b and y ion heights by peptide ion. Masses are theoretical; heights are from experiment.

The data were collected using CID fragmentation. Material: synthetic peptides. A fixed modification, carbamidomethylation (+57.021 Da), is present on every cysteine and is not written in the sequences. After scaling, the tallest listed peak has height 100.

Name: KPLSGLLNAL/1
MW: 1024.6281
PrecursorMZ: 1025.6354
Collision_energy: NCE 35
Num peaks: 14
317.182 1 y3
339.239 6 b3
426.271 8 b4
430.266 1 y4
483.293 4 b5
543.350 1 y5
596.377 33 b6
600.372 1 y6
687.404 10 y7
709.461 62 b7
800.488 11 y8
823.504 43 b8
894.541 100 b9
897.540 26 y9

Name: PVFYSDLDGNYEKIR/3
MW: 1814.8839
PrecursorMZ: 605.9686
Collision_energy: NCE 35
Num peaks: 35
175.119 1 y1
197.128 6 b2
208.653 1 y3²⁺
288.203 1 y2
344.197 3 b3
354.706 1 y5²⁺
411.727 1 y6²⁺
416.298 2 y3
440.238 11 y7²⁺
497.751 1 y8²⁺
507.260 3 b4
545.341 2 y4
554.293 7 y9²⁺
594.292 4 b5
611.807 1 y10²⁺
655.323 10 y11²⁺
708.404 1 y5
709.319 4 b6
736.854 16 y12²⁺
810.389 100 y13²⁺
821.393 1 b14²⁺
822.403 1 b7
822.447 1 y6
859.923 12 y14²⁺
879.468 3 y7
937.430 4 b8
994.452 1 b9
994.495 1 y8
1107.579 1 y9
1108.495 1 b10
1222.606 1 y10
1271.558 1 b11
1309.638 1 y11
1400.600 1 b12
1528.695 1 b13

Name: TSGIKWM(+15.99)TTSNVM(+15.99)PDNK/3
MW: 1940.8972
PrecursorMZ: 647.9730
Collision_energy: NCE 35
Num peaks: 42
189.087 3 b2
237.121 1 y4²⁺
244.147 2 b5²⁺
246.108 1 b3
261.156 10 y2
310.639 1 y5²⁺
337.187 5 b6²⁺
359.193 10 b4
360.173 5 y6²⁺
376.183 1 y3
410.705 2 b7²⁺
417.195 6 y7²⁺
460.711 8 y8²⁺
473.235 100 y4
487.287 4 b5
511.235 12 y9²⁺
511.752 12 b9²⁺
555.268 9 b10²⁺
561.758 7 y10²⁺
612.290 26 b11²⁺
620.271 71 y5
635.276 7 y11²⁺
661.824 43 b12²⁺
673.367 3 b6
719.339 25 y6
728.316 4 y12²⁺
735.342 80 b13²⁺
783.868 7 b14²⁺
792.363 9 y13²⁺
820.402 7 b7
833.382 33 y7
841.382 14 b15²⁺
877.416 51 y15²⁺
898.403 14 b16²⁺
920.414 40 y8
921.450 23 b8
1021.462 4 y9
1022.498 9 b9
1109.530 4 b10
1122.510 2 y10
1223.573 2 b11
1322.641 1 b12

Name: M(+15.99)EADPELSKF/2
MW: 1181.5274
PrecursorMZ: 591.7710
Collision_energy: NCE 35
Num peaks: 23
166.086 1 y1
277.085 21 b2
294.181 14 y2
312.174 1 y5²⁺
348.122 18 b3
360.700 2 y6²⁺
381.213 27 y3
418.213 1 y7²⁺
453.732 1 y8²⁺
463.149 63 b4
494.297 14 y4
509.232 10 b9²⁺
518.253 3 y9²⁺
560.202 67 b5
623.340 3 y5
689.245 11 b6
720.393 100 y6
802.329 42 b7
835.420 36 y7
889.361 39 b8
906.457 49 y8
1017.456 6 b9
1035.499 4 y9

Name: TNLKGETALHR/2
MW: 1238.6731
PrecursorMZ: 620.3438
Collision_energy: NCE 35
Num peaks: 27
175.119 1 y1
216.098 20 b2
299.177 1 y5²⁺
312.178 8 y2
322.174 1 b6²⁺
329.182 12 b3
392.209 1 y7²⁺
408.217 1 b8²⁺
425.262 7 y3
456.257 23 y8²⁺
457.277 6 b4
496.299 8 y4
512.799 40 y9²⁺
514.298 14 b5
533.288 1 b10²⁺
569.820 9 y10²⁺
597.347 19 y5
643.341 6 b6
726.389 9 y6
744.389 3 b7
783.411 100 y7
815.426 2 b8
911.506 23 y8
928.510 3 b9
1024.590 4 y9
1065.569 10 b10
1138.633 1 y10

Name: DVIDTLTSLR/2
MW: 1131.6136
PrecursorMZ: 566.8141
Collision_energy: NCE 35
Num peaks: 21
175.119 4 y1
215.103 45 b2
288.203 12 y2
295.187 1 y5²⁺
328.187 24 b3
345.711 1 y6²⁺
375.235 50 y3
403.224 1 y7²⁺
443.214 15 b4
459.766 56 y8²⁺
476.283 87 y4
509.301 1 y9²⁺
544.261 26 b5
589.367 32 y5
657.345 37 b6
690.414 30 y6
758.393 29 b7
805.441 100 y7
845.425 5 b8
918.525 97 y8
958.509 3 b9

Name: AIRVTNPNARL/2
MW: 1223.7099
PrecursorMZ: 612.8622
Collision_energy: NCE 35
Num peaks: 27
185.128 3 b2
271.176 10 b5²⁺
288.203 3 y2
328.198 1 b6²⁺
341.230 22 b3
359.240 3 y3
376.724 4 b7²⁺
393.217 2 y7²⁺
433.746 5 b8²⁺
440.298 8 b4
469.264 12 b9²⁺
473.283 5 y4
520.802 11 y9²⁺
541.346 14 b5
547.315 100 b10²⁺
570.336 77 y5
577.344 8 y10²⁺
655.389 60 b6
684.379 20 y6
752.441 2 b7
785.426 44 y7
866.484 18 b8
884.495 54 y8
937.521 16 b9
1040.596 1 y9
1093.623 1 b10
1153.680 1 y10

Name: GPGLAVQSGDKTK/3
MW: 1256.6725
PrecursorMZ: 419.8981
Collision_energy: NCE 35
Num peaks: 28
147.113 1 y1
155.081 10 b2
188.631 1 y3²⁺
212.103 4 b3
248.160 1 y2
274.656 1 y5²⁺
318.172 2 y6²⁺
325.187 11 b4
376.255 3 y3
382.201 5 y7²⁺
396.224 5 b5
431.735 8 y8²⁺
467.254 48 y9²⁺
491.282 1 y4
495.293 3 b6
523.796 9 y10²⁺
548.304 3 y5
552.306 100 y11²⁺
556.291 1 b12²⁺
600.833 1 y12²⁺
623.351 1 b7
635.336 8 y6
710.383 1 b8
763.394 1 y7
767.405 1 b9
862.463 1 y8
882.432 1 b10
933.500 1 y9